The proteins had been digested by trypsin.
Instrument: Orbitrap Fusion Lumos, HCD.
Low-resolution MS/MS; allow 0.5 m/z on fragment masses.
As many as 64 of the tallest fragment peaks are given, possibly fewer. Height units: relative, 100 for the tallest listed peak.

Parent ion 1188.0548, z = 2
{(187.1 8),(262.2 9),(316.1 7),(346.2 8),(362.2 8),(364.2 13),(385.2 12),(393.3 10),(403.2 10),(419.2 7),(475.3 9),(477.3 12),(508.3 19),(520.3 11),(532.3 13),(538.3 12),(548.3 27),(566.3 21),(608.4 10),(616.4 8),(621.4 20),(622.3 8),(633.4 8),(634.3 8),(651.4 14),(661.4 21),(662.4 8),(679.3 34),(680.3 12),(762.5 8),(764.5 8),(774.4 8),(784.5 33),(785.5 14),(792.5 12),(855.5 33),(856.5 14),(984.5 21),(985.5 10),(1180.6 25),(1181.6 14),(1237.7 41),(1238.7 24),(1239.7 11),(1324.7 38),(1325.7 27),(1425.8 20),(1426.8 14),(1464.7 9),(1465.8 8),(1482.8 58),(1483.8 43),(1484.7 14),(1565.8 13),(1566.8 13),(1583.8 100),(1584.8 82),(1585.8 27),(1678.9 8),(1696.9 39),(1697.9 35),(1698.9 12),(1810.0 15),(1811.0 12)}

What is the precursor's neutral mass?
M = (m/z − 1.00728) × 2 = 2374.095 Da.

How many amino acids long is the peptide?
22 amino acid residues.

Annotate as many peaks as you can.
187.1  b2+
262.2  y2+
316.1  b3+
385.2  b4-H2O+
393.3  y3+
403.2  b4+
508.3  y4+
538.3  a5+
548.3  b5-H2O+
566.3  b5+
621.4  y5+
622.3  y5+ 13C
651.4  a6+
661.4  b6-H2O+
679.3  b6+
680.3  b6+ 13C
764.5  a7+
774.4  b7-H2O+
784.5  y6+
785.5  y6+ 13C
792.5  b7+
855.5  y7+
856.5  y7+ 13C
984.5  y8+
985.5  y8+ 13C
1180.6  y10+
1181.6  y10+ 13C
1237.7  y11+
1238.7  y11+ 13C
1324.7  y12+
1325.7  y12+ 13C
1425.8  y13+
1426.8  y13+ 13C
1464.7  y14-H2O+
1482.8  y14+
1483.8  y14+ 13C
1565.8  y15-H2O+
1583.8  y15+
1584.8  y15+ 13C
1678.9  y16-H2O+
1696.9  y16+
1697.9  y16+ 13C
1810.0  y17+
1811.0  y17+ 13C

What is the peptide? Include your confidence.
ADESYLITGTSGPVEAYLDMDK [99%]

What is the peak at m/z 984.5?
The ion observed at m/z 984.5 is y8+. It represents the last 8 residues (EAYLDMDK), charge 1+.

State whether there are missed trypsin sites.
None.